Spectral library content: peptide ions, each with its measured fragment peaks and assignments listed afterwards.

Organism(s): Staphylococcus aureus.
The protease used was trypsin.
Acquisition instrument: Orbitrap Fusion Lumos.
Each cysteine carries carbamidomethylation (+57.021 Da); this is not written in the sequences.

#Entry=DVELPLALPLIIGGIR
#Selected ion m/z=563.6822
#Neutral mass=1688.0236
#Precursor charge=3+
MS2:
175.118: 1191 y1
183.149: 1217
187.107: 1882 a2
199.180: 390
201.123: 246
211.144: 1193
215.102: 1163 b2
215.139: 521
230.077: 471
243.134: 1021
244.094: 239
282.181: 1949 int. PLA
287.135: 265
304.163: 676
324.228: 503 int. LPL
328.076: 252
343.163: 292
344.145: 1372 b3
345.103: 1206
356.217: 365
357.178: 240
367.270: 539
395.266: 607 int. LPLA
397.148: 204
397.206: 217
400.220: 297
402.246: 1754 y4
417.246: 1517
420.278: 187
437.309: 265 int. LPLI
457.231: 440 b4
458.190: 499
515.330: 2383 y5
524.309: 329
530.330: 2656
588.232: 305
605.398: 345
625.307: 343
628.416: 2724 y6
637.391: 380
641.368: 327
659.373: 2568
660.376: 4326
662.374: 401
684.252: 312
701.275: 633
738.406: 843 b7
741.499: 1229 y7
767.302: 410
772.456: 2453
773.460: 6982
783.320: 562
784.320: 1009
800.337: 806
801.342: 2110
803.348: 346
838.552: 9999 y8
840.569: 348
885.543: 583
886.547: 2448
897.400: 480
951.642: 651 y9
1022.676: 1720 y10
1135.769: 514 y11
Reliability: 0.99

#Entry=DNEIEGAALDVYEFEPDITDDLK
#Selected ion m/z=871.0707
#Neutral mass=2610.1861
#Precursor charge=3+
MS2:
110.071: 577
120.080: 1736 immonium F
136.075: 3257 immonium Y
147.112: 834 y1
173.128: 763
199.180: 644
201.123: 1173 int. LD-CO
213.086: 743 int. PD
228.133: 914
229.117: 740 int. LD
230.076: 1213 b2
243.134: 610 int. EI
249.123: 588 int. EF-CO
260.197: 952 y2
277.117: 467 int. EF
293.113: 1089 int. YE
297.155: 1328
318.110: 524
326.169: 587 int. PDI
355.161: 1485
359.120: 1949 b3
375.227: 550 y3
376.160: 829
383.155: 5502
458.733: 900 y8++
486.211: 587
490.251: 670 y4
496.240: 2169
513.220: 796
557.250: 659
588.336: 775
591.296: 1038 y5
596.295: 549
610.322: 716
657.275: 1356 int. PDITDD
658.263: 725 b6
704.382: 1197 y6
756.318: 1505
757.312: 987
763.404: 602
771.454: 1056
800.348: 920 b8
816.447: 1070
819.404: 987 y7
903.381: 1108
904.371: 1449
916.461: 9999 y8
945.468: 1318
957.583: 849
1028.488: 889 y9-NH3
1045.500: 1116 y9
1046.526: 1983
1131.484: 3152
1192.565: 3698 y10
1209.597: 1673
1244.557: 923
1245.570: 1822
1246.592: 1196
1280.640: 1226
1309.059: 732
1321.607: 1261 y11
1359.657: 997
1409.695: 1537
1484.694: 1137 y12
Reliability: 0.99